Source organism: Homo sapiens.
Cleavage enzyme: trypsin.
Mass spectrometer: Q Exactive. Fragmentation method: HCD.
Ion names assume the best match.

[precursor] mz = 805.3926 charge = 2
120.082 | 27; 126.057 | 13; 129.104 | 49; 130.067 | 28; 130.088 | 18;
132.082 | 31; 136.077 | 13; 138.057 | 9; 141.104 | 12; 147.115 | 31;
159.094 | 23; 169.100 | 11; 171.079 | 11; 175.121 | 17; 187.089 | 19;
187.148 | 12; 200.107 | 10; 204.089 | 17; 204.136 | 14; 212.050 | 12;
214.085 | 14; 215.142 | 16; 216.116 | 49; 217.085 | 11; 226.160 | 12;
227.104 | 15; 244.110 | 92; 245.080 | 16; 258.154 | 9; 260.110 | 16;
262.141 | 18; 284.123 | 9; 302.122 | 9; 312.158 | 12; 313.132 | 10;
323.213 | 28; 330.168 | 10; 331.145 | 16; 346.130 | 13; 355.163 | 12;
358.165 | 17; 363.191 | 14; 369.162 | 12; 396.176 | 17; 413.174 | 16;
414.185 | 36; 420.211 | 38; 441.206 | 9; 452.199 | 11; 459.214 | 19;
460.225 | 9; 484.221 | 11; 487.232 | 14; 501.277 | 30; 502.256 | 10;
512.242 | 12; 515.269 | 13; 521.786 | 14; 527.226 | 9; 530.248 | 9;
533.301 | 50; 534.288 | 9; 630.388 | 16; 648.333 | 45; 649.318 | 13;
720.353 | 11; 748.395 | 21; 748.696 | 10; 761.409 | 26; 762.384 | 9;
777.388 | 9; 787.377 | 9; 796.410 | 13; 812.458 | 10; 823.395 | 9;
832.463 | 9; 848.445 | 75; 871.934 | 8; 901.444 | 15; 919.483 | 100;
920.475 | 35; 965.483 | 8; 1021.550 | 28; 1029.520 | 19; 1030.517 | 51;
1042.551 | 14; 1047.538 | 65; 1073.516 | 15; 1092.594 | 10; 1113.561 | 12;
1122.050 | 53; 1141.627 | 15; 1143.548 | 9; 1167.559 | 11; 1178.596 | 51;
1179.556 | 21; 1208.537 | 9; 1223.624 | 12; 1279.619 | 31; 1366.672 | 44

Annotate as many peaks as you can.
* 147.12 = y1
* 262.14 = y2
* 363.19 = y3
* 420.21 = y4
* 533.30 = y5
* 648.33 = y6
* 761.41 = y7
* 848.45 = y8
* 919.48 = y9
* 1047.54 = y10
* 1178.60 = y11
* 1279.62 = y12
* 1366.67 = y13
* 244.11 = b2
* 331.15 = b3
* 129.10 = y1-H2O
* 130.09 = y1-NH3
* 1029.52 = y10-H2O
* 1030.52 = y10-NH3
* 515.27 = y10-H2O++
* 313.13 = b3-H2O
* 414.19 = b4-H2O
* 216.12 = a2
* 159.09 = W immonium

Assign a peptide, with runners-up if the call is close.
GWSTMQASLDLGTDK (0.99)

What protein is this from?
ATP-dependent RNA helicase DDX1 (DDX1, Q92499), residues 148 to 162.

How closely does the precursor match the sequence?
The computed m/z is 805.3800; the error is therefore +15.7 ppm.

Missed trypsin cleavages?
None were missed.

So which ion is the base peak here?
At m/z 919.483: y9, corresponding to the last 9 residues (ASLDLGTDK), charge 1+.